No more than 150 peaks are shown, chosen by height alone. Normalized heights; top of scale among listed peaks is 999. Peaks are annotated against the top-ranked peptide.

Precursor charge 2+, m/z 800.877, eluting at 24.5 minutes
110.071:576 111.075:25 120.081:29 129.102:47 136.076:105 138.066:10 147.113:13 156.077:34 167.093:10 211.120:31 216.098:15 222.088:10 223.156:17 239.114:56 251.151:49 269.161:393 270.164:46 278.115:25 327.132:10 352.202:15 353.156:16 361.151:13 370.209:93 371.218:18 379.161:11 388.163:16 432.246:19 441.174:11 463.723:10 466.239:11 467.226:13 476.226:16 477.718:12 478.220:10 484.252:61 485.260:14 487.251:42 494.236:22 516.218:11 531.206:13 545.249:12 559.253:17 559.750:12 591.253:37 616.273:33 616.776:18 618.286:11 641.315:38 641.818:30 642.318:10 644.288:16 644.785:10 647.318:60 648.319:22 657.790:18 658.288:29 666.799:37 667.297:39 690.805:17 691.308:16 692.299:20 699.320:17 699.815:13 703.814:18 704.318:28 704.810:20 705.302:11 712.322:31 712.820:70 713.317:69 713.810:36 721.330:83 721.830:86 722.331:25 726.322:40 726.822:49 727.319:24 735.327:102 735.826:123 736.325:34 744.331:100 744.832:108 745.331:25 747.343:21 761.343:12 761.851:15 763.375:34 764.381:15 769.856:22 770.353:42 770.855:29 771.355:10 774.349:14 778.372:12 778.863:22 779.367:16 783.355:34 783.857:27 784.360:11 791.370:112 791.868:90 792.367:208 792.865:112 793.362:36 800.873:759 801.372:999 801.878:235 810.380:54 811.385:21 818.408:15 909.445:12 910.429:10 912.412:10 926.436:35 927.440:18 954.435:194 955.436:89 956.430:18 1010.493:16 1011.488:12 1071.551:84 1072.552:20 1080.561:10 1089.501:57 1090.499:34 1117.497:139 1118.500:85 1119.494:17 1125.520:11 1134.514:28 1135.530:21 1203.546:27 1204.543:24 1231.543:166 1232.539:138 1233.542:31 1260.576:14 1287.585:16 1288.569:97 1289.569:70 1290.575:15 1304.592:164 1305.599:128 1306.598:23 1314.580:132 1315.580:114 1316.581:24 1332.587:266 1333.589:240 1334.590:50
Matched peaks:
| m/z | ion |
|---|---|
| 269.161 | y2 |
| 370.209 | y3 |
| 484.252 | y4 |
| 647.318 | y5 |
| 810.380 | y6 |
| 909.445 | y7 |
| 1010.493 | y8 |
| 1125.520 | y9 |
| 641.315 | y10++ |
| 476.226 | b4 |
| 591.253 | b5 |
| 692.299 | b6 |
| 791.370 | b7 |
| 954.435 | b8 |
| 477.718 | b8++ |
| 1117.497 | b9 |
| 559.253 | b9++ |
| 1231.543 | b10 |
| 616.273 | b10++ |
| 1332.587 | b11 |
| 666.799 | b11++ |
| 735.327 | b12++ |
| 251.151 | y2-H2O |
| 352.202 | y3-H2O |
| 466.239 | y4-H2O |
| 467.226 | y4-NH3 |
| 774.349 | b7-NH3 |
| 1314.580 | b11-H2O |
| 657.790 | b11-H2O++ |
| 658.288 | b11-NH3++ |
| 726.322 | b12-H2O++ |
| 763.375 | a7 |
| 926.436 | a8 |
| 1089.501 | a9 |
| 1203.546 | a10 |
| 1304.592 | a11 |
| 792.367 | precursor-NH3++ |
| 800.873 | precursor++ |
| 211.120 | internal TH-CO |
| 216.098 | internal NT |
| 239.114 | internal TH |
| 278.115 | internal YN |
| 327.132 | internal YY |
| 353.156 | internal NTH |
| 361.151 | internal YNT-H2O |
| 379.161 | internal YNT |
| 441.174 | internal YYN |
| 516.218 | internal YNTH |
| 110.071 | imm. H |
| 120.081 | imm. F |
| 136.076 | imm. Y |
| 111.075 | imm. H 13C |
| 270.164 | y2 13C |
| 478.220 | b8++ 13C |
| 559.750 | b9++ 13C |
| 616.776 | b10++ 13C |
| 641.818 | y10++ 13C |
| 642.318 | y10++ 13C2 |
| 648.319 | y5 13C |
| 667.297 | b11++ 13C |
| 726.822 | b12-H2O++ 13C |
| 727.319 | b12-H2O++ 13C2 |
| 735.826 | b12++ 13C |
| 736.325 | b12++ 13C2 |
| 764.381 | a7 13C |
| 792.865 | precursor-NH3++ 13C |
| 793.362 | precursor-NH3++ 13C2 |
| 801.372 | precursor++ 13C |
| 801.878 | precursor++ 13C2 |
| 811.385 | y6 13C |
| 927.440 | a8 13C |
| 955.436 | b8 13C |
| 1090.499 | a9 13C |
| 1118.500 | b9 13C |
| 1119.494 | b9 13C2 |
| 1204.543 | a10 13C |
| 1232.539 | b10 13C |
| 1233.542 | b10 13C2 |
| 1305.599 | a11 13C |
| 1306.598 | a11 13C2 |
| 1315.580 | b11-H2O 13C |
| 1316.581 | b11-H2O 13C2 |
| 1333.589 | b11 13C |
| 1334.590 | b11 13C2 |
Peptide: FGDRDTVYYNTHL, probability 50% or FGDRDTVYYNTHI, probability 50%
Neutral mass: 1599.739 Da

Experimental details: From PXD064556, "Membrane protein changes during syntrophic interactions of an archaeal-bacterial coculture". Species listed for the study: Nitratidesulfovibrio vulgaris str. Hildenborough and Methanococcus maripaludis S2. Enzyme used for proteolysis: trypsin. Which instrument and fragmentation? Orbitrap Exploris 480 and HCD.